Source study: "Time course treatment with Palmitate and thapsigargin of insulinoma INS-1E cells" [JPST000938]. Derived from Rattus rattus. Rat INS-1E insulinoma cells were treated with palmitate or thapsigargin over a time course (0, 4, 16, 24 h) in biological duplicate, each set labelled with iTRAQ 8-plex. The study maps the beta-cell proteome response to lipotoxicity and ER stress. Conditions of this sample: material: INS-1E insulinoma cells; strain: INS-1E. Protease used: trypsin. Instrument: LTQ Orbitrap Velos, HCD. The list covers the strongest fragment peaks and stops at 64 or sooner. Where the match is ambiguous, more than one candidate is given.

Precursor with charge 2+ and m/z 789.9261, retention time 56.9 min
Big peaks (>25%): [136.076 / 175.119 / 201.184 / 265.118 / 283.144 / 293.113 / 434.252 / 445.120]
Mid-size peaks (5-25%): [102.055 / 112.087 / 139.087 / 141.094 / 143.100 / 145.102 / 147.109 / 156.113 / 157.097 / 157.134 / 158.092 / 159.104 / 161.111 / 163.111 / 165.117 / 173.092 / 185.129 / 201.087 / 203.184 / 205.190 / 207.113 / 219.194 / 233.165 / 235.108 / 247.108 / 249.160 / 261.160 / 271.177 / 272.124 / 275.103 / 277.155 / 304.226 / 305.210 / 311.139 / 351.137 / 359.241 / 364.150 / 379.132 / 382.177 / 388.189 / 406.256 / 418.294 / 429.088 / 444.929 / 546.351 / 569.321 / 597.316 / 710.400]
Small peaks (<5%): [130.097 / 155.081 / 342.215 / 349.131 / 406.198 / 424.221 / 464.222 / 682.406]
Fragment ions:
- y1, 175.12
- y3, 359.24
- b1, 434.25
- b2, 597.32
- b3, 710.40
- y1-NH3, 158.09
- y2-NH3, 271.18
- y3-NH3, 342.22
- a1, 406.26
- a2, 569.32
- a3, 682.41
- internal AEA, 272.12
- internal YAE, 364.15
- internal FYA, 382.18
- internal YLF, 424.22
- immonium E, 102.06
- immonium R-NH3, 112.09
- immonium Y, 136.08
- intact tag, 305.21
Peptide call: (itraq8)-EYLFYAEALR
P(correct): 0.99
Alternatives: none
Mods: an iTRAQ 8-plex tag on the N-terminus
Chemical formula: C68[13C]7H111N16[15N]O20
Calculated mass: 1577.8396 Da
Precursor error: -1.3 ppm
Intensity explained: 34%
Observed mass: 1577.838 Da
Residues whose order the peaks leave open: F4-E7, A8-L9